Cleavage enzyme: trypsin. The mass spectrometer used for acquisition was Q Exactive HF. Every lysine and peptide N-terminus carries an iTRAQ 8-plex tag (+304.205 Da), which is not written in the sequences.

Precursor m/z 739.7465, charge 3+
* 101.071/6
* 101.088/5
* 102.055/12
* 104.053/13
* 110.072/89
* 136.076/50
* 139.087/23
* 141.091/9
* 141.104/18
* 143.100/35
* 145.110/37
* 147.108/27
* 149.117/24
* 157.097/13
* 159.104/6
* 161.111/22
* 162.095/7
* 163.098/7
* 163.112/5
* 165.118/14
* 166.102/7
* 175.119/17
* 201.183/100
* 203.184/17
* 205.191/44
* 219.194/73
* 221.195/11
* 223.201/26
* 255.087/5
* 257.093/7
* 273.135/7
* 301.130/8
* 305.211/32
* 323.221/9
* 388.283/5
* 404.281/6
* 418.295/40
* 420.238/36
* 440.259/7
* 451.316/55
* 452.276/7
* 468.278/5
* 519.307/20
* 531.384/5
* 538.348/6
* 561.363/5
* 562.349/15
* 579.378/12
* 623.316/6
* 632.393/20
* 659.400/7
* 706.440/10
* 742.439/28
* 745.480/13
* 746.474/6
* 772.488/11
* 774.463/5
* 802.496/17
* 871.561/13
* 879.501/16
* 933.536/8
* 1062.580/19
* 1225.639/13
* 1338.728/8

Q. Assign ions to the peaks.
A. imm Q = 101.07 | imm E = 102.06 | imm M = 104.05 | imm H = 110.07 | imm Y = 136.08 | tag ion = 305.21 | b1 = 420.24 | y4(2+) = 440.26 | y1 = 451.32 | b2 = 519.31 | y2-18 = 561.36 | y2-17 = 562.35 | y2 = 579.38 | b3 = 632.39 | y3 = 742.44 | b4 = 745.48 | b5 = 802.50 | y4 = 879.50 | b6 = 933.54 | b7 = 1062.58 | b8 = 1225.64 | b9 = 1338.73

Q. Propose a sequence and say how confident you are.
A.
1. DVILGMEYLHYQK	99%

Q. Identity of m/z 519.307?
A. m/z 519.307 is due to b2, that is, the first 2 residues (DV), charge 1+.

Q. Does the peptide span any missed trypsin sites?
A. None.